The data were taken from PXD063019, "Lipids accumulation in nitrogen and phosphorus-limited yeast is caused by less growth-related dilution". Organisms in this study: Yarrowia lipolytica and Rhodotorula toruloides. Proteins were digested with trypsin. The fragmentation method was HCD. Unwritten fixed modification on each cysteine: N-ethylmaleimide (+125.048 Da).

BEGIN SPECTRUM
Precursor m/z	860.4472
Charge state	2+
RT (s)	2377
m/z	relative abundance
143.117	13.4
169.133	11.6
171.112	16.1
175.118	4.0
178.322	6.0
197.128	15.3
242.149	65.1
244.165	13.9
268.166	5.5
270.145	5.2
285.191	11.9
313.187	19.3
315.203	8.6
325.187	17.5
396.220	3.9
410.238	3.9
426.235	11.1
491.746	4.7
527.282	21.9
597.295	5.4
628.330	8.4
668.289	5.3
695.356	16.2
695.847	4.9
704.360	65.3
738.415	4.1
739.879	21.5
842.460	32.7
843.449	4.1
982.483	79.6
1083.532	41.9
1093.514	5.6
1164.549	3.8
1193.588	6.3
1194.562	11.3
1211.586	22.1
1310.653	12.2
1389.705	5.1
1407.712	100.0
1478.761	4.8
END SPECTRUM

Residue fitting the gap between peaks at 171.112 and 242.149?
The spacing comes out at 71.037. That corresponds to alanine (A), residue mass 71.037.

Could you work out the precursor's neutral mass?
It comes to 1718.880 Da, via (m/z − 1.00728) × 2.

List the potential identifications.
AVAAPVQTPEQTPDAPK, probability 0.99

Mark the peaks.
143.117 -> a2; 169.133 -> PV-CO internal; 171.112 -> b2; 197.128 -> PV internal; 242.149 -> b3; 244.165 -> y2; 268.166 -> APV internal; 285.191 -> a4; 313.187 -> b4; 315.203 -> y3; 325.187 -> PVQ internal; 410.238 -> b5; 426.235 -> PVQT internal; 491.746 -> y9++; 527.282 -> y5; 597.295 -> y11-H2O++; 628.330 -> y6; 668.289 -> PEQTPD internal; 695.356 -> y13-H2O++; 695.847 -> y13-NH3++; 704.360 -> y13++; 738.415 -> b8; 739.879 -> y14++; 982.483 -> y9; 1083.532 -> y10; 1193.588 -> y11-H2O; 1194.562 -> y11-NH3; 1211.586 -> y11; 1310.653 -> y12; 1389.705 -> y13-H2O; 1407.712 -> y13; 1478.761 -> y14

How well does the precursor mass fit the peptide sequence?
The calculated m/z equals 860.4492; accordingly, the error equals -2.4 ppm.

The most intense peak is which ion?
m/z 1407.712 is identified as y13, representing the last 13 residues (PVQTPEQTPDAPK), charge 1+.

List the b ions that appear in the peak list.
b2, b3, b4, b5 and b8.